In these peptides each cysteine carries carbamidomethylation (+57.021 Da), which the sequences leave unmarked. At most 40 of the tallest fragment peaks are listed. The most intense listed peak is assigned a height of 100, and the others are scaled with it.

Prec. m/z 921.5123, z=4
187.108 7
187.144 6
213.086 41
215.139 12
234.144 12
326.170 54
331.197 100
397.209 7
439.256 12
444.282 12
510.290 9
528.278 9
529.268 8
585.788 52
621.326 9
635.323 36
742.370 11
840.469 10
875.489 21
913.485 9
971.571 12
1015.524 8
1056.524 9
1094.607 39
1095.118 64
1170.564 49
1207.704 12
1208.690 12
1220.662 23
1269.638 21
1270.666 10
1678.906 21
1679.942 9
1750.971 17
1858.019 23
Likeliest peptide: VSNAGVKVDDANVIIPDILASN(deam)GVIHVIDSVIIPSK [80%]
Neutral mass: 3682.020 Da
Fragment annotation: 187.108 [b2]; 213.086 [int PD]; 234.144 [y2]; 326.170 [int IPD]; 331.197 [y3]; 439.256 [int IIPD]; 444.282 [y4]; 510.290 [int PDILA]; 528.278 [b6]; 585.788 [b12²⁺]; 635.323 [b13²⁺]; 840.469 [y8-H2O]; 875.489 [y17²⁺]; 971.571 [y9]; 1056.524 [b11]; 1094.607 [y21²⁺]; 1095.118 [y21²⁺ M+1]; 1170.564 [b12]; 1207.704 [y11]; 1269.638 [b13]; 1678.906 [y16]

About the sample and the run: The protease used was trypsin. What were the spectra measured on? Q Exactive HF.